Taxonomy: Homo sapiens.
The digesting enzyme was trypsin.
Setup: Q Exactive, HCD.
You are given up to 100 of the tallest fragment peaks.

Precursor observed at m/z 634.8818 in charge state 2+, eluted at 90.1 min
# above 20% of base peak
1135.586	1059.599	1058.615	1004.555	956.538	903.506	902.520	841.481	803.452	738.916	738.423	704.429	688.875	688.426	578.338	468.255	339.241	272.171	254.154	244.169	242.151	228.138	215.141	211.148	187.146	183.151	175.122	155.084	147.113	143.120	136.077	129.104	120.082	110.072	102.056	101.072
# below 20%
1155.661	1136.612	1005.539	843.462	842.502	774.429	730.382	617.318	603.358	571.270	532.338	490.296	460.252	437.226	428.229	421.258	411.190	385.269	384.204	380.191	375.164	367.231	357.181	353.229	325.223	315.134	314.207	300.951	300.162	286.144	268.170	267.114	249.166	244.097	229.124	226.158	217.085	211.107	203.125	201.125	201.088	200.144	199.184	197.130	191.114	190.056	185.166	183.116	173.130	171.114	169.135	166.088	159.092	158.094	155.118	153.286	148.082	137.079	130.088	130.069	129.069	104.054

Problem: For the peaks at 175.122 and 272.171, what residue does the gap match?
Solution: The gap amounts to 97.049; the matching residue is proline (P) at residue mass 97.053.

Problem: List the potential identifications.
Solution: {"IPGVVDGVFLPR": 0.99}

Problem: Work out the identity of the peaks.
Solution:
* 120.08 = immonium F
* 158.09 = y(1)-NH3
* 175.12 = y(1)
* 183.15 = a(2)
* 211.15 = b(2)
* 254.15 = PGV internal
* 268.17 = b(3)
* 272.17 = y(2)
* 468.26 = PGVVD internal
* 532.34 = y(4)
* 578.34 = y(11)²⁺
* 688.43 = y(6)
* 803.45 = y(7)
* 902.52 = y(8)
* 1058.62 = y(10)
* 1155.66 = y(11)

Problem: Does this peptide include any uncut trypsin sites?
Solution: It has none.

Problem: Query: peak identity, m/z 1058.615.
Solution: m/z 1058.615 is labelled y(10), which refers to the last 10 residues (GVVDGVFLPR), charge 1+.

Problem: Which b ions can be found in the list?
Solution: b2 and b3.

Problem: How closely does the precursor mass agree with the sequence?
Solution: We calculate m/z 634.8717, so the error is +15.9 ppm.